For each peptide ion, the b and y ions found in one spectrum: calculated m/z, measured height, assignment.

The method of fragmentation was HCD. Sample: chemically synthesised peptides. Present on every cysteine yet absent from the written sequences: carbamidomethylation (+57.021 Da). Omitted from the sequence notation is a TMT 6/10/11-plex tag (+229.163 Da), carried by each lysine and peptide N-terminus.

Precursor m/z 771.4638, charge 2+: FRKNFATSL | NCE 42
132.102 (22) [y1]
219.134 (43) [y2]
377.239 (71) [b1]
502.824 (60) [b4++]
533.340 (100) [b2]
576.358 (68) [b5++]
611.877 (54) [b6++]
662.401 (29) [b7++]
705.917 (15) [b8++]
1009.588 (15) [y7]

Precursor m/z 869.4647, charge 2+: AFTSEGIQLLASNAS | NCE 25
177.087 (6) [y2]
291.130 (19) [y3]
301.207 (6) [b1]
378.162 (44) [y4]
448.276 (12) [b2]
449.199 (37) [y5]
549.323 (19) [b3]
562.283 (31) [y6]
636.355 (25) [b4]
675.367 (12) [y7]
765.398 (25) [b5]
803.426 (6) [y8]
822.419 (62) [b6]
935.504 (94) [b7]
1063.562 (100) [b8]
1176.646 (100) [b9]
1289.730 (100) [b10]
1360.767 (56) [b11]
1447.799 (12) [b12]

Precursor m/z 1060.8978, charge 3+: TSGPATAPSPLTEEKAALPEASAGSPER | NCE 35
175.119 (22) [y1]
331.218 (24) [b1]
401.214 (10) [y3]
418.250 (19) [b2]
475.271 (24) [b3]
488.246 (4) [y4]
545.268 (6) [y5]
572.324 (2) [b4]
616.305 (6) [y6]
643.361 (21) [b5]
703.337 (8) [y7]
744.409 (41) [b6]
774.374 (26) [y8]
806.946 (24) [y14++]
815.446 (59) [b7]
871.468 (20) [y15++]
903.417 (4) [y9]
912.499 (2) [b8]
935.989 (8) [y16++]
963.533 (29) [b15++]
986.513 (13) [y17++]
999.051 (31) [b16++]
999.531 (35) [b9]
1000.469 (100) [y10]
1034.570 (48) [b17++]
1091.112 (48) [b18++]
1091.581 (56) [y19++]
1113.553 (27) [y11]
1135.097 (5) [y20++]
1183.624 (57) [y21++]
1184.591 (34) [y12]
1204.160 (9) [b20++]
1209.668 (6) [b11]
1219.142 (17) [y22++]
1239.678 (4) [b21++]
1255.628 (30) [y13]
1269.666 (11) [y23++]
1283.194 (3) [b22++]
1305.185 (2) [y24++]
1310.715 (3) [b12]
1318.713 (2) [b23++]
1347.224 (3) [b24++]
1353.711 (11) [y25++]
1382.222 (10) [y26++]
1390.740 (4) [b25++]
1425.738 (11) [y27++]
1439.758 (5) [b13]
1503.787 (9) [b27++]
1568.801 (5) [b14]
1612.886 (5) [y14]
1741.928 (4) [y15]
1870.971 (3) [y16]
1972.018 (2) [y17]

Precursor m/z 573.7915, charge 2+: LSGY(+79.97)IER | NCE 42
175.119 (100) [y1]
304.162 (10) [y2]
343.254 (27) [b1]
417.246 (5) [y3]
430.286 (12) [b2]
487.308 (40) [b3]
660.275 (1) [y4]
717.297 (6) [y5]
730.337 (44) [b4]
804.329 (20) [y6]
843.422 (9) [b5]
972.464 (14) [b6]